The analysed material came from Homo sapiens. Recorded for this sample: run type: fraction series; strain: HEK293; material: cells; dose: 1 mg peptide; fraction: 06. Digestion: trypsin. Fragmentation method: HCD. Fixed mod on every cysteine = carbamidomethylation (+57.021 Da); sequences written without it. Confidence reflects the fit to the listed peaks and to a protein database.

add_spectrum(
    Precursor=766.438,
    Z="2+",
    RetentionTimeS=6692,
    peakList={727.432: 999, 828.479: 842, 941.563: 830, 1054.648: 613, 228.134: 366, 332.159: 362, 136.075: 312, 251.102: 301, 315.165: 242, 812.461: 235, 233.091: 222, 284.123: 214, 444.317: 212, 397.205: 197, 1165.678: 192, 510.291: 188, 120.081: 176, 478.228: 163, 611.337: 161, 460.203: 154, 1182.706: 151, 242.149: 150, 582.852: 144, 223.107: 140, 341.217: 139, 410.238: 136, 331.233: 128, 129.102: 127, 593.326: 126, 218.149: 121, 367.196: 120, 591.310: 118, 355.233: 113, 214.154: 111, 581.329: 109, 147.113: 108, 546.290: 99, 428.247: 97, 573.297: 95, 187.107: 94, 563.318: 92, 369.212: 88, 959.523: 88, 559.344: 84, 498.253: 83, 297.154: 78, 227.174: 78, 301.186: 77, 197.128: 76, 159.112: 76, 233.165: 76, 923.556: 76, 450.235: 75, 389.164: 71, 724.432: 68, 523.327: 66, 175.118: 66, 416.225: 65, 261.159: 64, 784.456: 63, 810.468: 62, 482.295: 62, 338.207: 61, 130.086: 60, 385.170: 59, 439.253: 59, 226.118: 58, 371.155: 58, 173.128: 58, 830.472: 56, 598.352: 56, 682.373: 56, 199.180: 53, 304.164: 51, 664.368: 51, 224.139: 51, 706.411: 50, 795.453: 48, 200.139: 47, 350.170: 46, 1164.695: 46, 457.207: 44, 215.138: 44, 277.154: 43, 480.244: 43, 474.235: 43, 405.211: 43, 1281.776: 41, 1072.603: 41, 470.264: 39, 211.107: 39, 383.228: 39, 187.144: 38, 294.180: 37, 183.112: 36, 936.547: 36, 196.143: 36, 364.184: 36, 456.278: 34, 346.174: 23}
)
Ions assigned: y1 = 147.113, y2 = 218.149, y3 = 331.233, y4 = 444.317, y5 = 559.344, y7 = 727.432, y8 = 828.479, y9 = 941.563, y10 = 1054.648, y11 = 1182.706, y12 = 1281.776, b2 = 251.102, b3 = 350.170, b4 = 478.228, b5 = 591.310, y1-H2O = 129.102, y1-NH3 = 130.086, y2-H2O = 200.139, y8-H2O = 810.468, y9-H2O = 923.556, y11-H2O = 1164.695, y11-NH3 = 1165.678, y11-H2O²⁺ = 582.852, b2-H2O = 233.091, b3-H2O = 332.159, b5-H2O = 573.297, a2 = 223.107, a4 = 450.235, a5 = 563.318, int. SV-CO = 159.112, int. SV = 187.107, int. LT-CO = 187.144, int. LT-H2O = 197.128, int. LL-CO = 199.180, int. QL-CO = 214.154, int. LT = 215.138, int. LL = 227.174, int. VQ = 228.134, int. QL = 242.149, int. PAN(+0.98) = 284.123, int. SVQ-H2O = 297.154, int. SVQ = 315.165, int. VQL = 341.217, int. QLL = 355.233, int. LTPA = 383.228, int. TPAN(+0.98) = 385.170, int. PAN(+0.98)L = 397.205, int. SVQL = 428.247, int. QLLT = 456.278, int. PAN(+0.98)LL = 510.291, int. PAN(+0.98)LLA = 581.329, imm(Y) = 136.075
What it could be:
- YSVQLLTPAN(+0.98)LLAK | confident, 99%
Modified residues: deamidation on N10
Backbone bonds with an ion: 11 of 13
Organism: Homo sapiens